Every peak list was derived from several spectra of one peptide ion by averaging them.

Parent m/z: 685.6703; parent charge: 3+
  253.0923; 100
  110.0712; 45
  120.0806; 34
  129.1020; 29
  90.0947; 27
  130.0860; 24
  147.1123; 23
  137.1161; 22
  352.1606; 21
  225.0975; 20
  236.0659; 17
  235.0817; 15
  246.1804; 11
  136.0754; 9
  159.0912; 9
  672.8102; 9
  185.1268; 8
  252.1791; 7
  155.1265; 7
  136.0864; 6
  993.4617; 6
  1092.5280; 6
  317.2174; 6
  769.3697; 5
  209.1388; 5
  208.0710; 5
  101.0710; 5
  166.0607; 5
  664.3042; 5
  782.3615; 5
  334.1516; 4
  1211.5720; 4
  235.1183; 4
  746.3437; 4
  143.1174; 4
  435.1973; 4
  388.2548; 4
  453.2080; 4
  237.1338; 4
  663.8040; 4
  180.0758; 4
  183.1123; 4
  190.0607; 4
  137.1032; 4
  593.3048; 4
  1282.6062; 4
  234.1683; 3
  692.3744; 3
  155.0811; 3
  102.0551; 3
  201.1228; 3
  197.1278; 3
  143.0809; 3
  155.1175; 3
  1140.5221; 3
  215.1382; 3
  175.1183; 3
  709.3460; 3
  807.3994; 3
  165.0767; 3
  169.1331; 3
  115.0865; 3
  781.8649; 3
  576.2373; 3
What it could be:
  DHVTLGEM(cam)HSGLDFAAAVK | about even, 50%
  DHVTLGEMH(cam)SGLDFAAAVK | less likely, 25%
  DHVTLGEMHSGLD(cam)FAAAVK | less likely, 5%
  DHVTLGE(cam)MHSGLDFAAAVK | less likely, 5%
The fragments leave the site open.
What each peak is, taking the likeliest candidate: y1 +K = 147.1123; y2 +V = 246.1804; y3 +A = 317.2174; y4 +A = 388.2548; b2 +DH = 253.0923; b3 +V = 352.1606; b4 +T = 453.2080; y1-H2O = 129.1020; y1-NH3 = 130.0860; b2-H2O = 235.0817; b3-H2O = 334.1516; b4-H2O = 435.1973; a2 = 225.0975; internal AA-CO = 115.0865; internal AA = 143.0809; internal VT-H2O = 183.1123; internal TL-H2O = 197.1278; internal VT = 201.1228; internal HV-CO = 209.1388; internal TL = 215.1382; internal HV = 237.1338; imm E = 102.0551; imm H = 110.0712; imm F = 120.0806

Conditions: Species: Escherichia coli. Ion dissociation was performed by HCD.